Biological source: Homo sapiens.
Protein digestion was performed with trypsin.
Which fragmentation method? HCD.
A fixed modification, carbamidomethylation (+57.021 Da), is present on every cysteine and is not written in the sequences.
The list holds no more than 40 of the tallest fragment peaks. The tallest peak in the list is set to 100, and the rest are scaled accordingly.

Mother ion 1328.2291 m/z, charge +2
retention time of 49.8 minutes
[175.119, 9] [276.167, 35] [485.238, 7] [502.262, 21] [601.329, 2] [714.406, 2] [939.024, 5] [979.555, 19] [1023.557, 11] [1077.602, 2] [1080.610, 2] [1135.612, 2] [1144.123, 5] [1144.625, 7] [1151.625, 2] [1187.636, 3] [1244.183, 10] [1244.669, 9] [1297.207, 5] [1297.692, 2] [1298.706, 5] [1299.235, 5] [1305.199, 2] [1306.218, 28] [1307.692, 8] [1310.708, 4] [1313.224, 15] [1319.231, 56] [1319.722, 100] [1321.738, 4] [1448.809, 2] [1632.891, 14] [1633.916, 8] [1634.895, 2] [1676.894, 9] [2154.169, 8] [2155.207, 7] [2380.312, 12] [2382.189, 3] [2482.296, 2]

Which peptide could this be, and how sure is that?
APLSPSLNSRPSPISATPPALVPETR, probability 99%

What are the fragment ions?
parent-NH3++	1319.722
parent-H2O++	1319.231
y2	276.167
y4	502.262
y9	979.555
y16	1632.891
b10	1023.557
y24++	1244.183
b17	1676.894
y1	175.119
b22	2154.169
y4-NH3	485.238
y22++ isotope	1144.625
y22++	1144.123
y23++	1187.636
y10	1080.610
y14	1448.809
y22-NH3++	1135.612
b22++	1077.602
y5	601.329
y6	714.406

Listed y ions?
y1, y2, y4, y5, y6, y9, y10, y14, y16, y22, y23 and y24.

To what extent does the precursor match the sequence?
Error +1.7 ppm vs. calculated m/z 1328.2269.

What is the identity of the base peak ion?
m/z: 1319.722 | Ion: parent-NH3++ | Description: the whole peptide after loss of ammonia